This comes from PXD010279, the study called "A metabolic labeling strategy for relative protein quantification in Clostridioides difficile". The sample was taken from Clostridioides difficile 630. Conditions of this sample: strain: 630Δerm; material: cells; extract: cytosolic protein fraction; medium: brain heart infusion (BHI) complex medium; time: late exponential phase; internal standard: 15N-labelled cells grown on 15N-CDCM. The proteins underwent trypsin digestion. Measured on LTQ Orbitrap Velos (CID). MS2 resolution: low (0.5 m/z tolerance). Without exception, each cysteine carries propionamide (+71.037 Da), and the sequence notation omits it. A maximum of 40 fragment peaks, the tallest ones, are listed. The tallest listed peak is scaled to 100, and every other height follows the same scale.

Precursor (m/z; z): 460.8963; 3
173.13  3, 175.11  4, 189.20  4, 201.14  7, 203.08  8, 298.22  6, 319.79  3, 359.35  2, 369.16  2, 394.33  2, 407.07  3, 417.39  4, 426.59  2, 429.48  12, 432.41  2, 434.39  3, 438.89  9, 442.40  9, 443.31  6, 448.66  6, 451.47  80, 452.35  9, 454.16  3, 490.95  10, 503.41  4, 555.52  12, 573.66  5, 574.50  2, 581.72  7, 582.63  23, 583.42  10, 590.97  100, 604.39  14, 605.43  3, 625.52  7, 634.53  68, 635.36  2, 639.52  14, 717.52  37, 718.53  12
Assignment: ISAEINDGYKDR (prob. 0.99)
PTMs: none | Molecular formula: C58H93N17O22 | Precursor mass error: -0.8 ppm | Bonds covered: 6 of 11 | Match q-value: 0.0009 | Source protein: tRNA-2-methylthio-N(6)-dimethylallyladenosine synthase (miaB, Q187U6) | Organism: Clostridioides difficile | Order not shown by the fragments: N6-D11
Interpreted peaks: [(173.13, "a(2)"), (175.11, "y(1)"), (201.14, "b(2)"), (434.39, "y(7)++"), (490.95, "y(8)++"), (555.52, "y(9)++"), (590.97, "y(10)++"), (634.53, "y(11)++")]